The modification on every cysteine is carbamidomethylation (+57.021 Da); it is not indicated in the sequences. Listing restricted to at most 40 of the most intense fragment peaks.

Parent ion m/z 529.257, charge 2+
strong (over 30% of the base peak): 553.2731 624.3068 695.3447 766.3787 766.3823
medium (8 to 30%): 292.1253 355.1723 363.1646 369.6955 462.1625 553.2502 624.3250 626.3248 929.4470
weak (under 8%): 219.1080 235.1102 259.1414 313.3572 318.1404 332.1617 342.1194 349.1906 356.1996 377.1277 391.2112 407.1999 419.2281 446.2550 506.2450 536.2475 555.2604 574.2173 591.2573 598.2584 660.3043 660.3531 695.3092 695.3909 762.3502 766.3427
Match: GAYAAAYNTR
Conf.: confident, 99%
Mods: none
Elemental formula: C46H68N14O15
Intensity explained: 60%
Bonds covered: 5 of 9
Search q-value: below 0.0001
From protein: Soluble lytic murein transglycosylase SdpA (sdpA, A0A0H3C7P1)
Protein positions: 322-331
Protein's organism: Caulobacter vibrioides
Measured neutral mass: 1056.499 Da
Residues the ladder does not order: G1-A2, Y7-R10
Fragment ions: {"553.2731": "y4", "624.3068": "y5", "695.3447": "y6", "766.3823": "y7", "929.4470": "y8", "292.1253": "b3", "363.1646": "b4", "259.1414": "y2-NH3", "536.2475": "y4-NH3"}

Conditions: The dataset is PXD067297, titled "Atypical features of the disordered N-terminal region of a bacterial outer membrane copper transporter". The sample is from Caulobacter vibrioides NA1000. Sample details: strain: NA1000; medium: PYE. Digested with trypsin. The mass spectrometer was timsTOF Pro.